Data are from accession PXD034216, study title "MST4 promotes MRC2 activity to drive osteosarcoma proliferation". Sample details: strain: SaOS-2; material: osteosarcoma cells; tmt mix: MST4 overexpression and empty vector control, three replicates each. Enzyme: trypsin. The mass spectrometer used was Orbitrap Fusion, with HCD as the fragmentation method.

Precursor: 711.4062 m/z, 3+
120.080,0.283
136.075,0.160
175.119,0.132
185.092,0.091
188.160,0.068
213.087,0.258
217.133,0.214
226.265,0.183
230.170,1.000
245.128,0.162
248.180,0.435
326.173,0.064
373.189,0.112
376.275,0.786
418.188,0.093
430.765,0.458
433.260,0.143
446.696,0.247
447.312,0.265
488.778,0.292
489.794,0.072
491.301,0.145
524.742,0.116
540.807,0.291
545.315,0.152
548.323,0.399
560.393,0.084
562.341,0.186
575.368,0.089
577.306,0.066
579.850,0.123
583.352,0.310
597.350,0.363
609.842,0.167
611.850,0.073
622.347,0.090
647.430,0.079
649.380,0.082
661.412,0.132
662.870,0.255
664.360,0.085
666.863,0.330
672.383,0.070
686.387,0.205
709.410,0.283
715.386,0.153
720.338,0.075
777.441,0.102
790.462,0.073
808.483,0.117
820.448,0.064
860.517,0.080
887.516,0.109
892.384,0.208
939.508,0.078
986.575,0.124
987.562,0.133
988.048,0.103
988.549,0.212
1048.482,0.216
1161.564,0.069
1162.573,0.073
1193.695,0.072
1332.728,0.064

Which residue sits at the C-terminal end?
Lysine, written K.

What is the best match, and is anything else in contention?
[TMT6plex]-GK[TMT6plex]TDYGLMVFADK[TMT6plex]
Estimated confidence: confident

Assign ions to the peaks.
Imm-F	120.080
Imm-Y	136.075
intact tag	230.170
y1	376.275
b4(2+)	430.765
y2	491.301
b6(2+)	540.807
y3-17	545.315
y3	562.341
b7(2+)	597.350
b8(2+)	662.870
y4	709.410
y5-18	790.462
y5	808.483
b4	860.517
y6	939.508
b7	1193.695

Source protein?
General transcription and DNA repair factor IIH helicase subunit XPD (ERCC2, P18074), residues 670 to 682.

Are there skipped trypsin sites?
Missed sites: 1, after K2.